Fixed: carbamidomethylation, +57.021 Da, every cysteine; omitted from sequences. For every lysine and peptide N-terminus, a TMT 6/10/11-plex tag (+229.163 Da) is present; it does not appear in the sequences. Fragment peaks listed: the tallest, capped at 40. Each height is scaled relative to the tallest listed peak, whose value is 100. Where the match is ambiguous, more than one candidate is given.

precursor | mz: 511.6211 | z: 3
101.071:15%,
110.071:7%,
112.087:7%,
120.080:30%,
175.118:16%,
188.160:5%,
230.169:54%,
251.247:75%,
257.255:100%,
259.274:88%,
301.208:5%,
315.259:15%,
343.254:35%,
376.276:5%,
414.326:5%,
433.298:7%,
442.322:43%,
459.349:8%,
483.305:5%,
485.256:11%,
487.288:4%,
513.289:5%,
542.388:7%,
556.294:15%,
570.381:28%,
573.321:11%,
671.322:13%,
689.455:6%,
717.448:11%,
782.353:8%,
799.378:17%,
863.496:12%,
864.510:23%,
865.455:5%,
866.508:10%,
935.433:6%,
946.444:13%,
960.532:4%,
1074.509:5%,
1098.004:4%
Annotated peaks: 230.169 cleaved tag | 442.322 b2 | 343.254 b1 | 120.080 immonium F | 570.381 b3 | 799.378 y7-17 | 175.118 y1 | 315.259 a1 | 556.294 y5-17 | 101.071 immonium Q | 946.444 y8-17 | 671.322 y6-17 | 717.448 b4 | 573.321 y5 | 485.256 y4-17 | 542.388 a3 | 112.087 immonium R-17 | 689.455 a4 | 1074.509 y9-17 | 414.326 a2 | 960.532 b6
Rank 1: LVQFQDAGNRR
Posterior probability: 99%
Modifications: only the fixed ones | Molecular formula: C63[13C]4H110N21[15N]O19 | Explained intensity: 49% | Protein match: Fumarylacetoacetase-like C-terminal domain-containing protein (MGAL_10B070007, A0A8B6EHT6) | Location: 3-13 | Protein's organism: Mytilus galloprovincialis | Stretches of unproven order: Q5-D6, A7-R10

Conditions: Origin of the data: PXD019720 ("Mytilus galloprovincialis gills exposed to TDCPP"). The origin of the sample is Mytilus galloprovincialis. Sample details: run type: fraction series; material: gills; mixed conditions: control, solvent control (acetone) and TDCPP 10 µg/L at 7 and 28 days; extract: high pH reversed-phase peptide fraction; fraction: fraction 7. Digestion protease: trypsin. Analysis was carried out on LTQ Orbitrap Elite.